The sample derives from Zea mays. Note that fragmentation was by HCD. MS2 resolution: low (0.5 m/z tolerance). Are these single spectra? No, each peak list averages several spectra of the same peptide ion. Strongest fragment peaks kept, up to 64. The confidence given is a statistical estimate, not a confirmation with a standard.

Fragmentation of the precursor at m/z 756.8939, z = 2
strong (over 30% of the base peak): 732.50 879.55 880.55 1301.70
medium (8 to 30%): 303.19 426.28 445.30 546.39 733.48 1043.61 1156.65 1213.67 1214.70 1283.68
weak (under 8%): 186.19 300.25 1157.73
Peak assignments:
- 303.19: y2
- 445.30: y4
- 546.39: y5
- 732.50: y7
- 879.55: y8
- 1156.65: y10
- 1213.67: y11
- 300.25: b3
- 1283.68: y12-NH3
- 733.48: y7 isotope
- 1157.73: y10 isotope
- 1214.70: y11 isotope
Suggested sequence: LVSGNYFVSTAAQR
Probability correct: 0.99
Modifications: none | Theoretical neutral mass: 1511.7732 Da | Order not fixed by the main ion series: L1-S3, N5-Y6, V8-S9, Q13-R14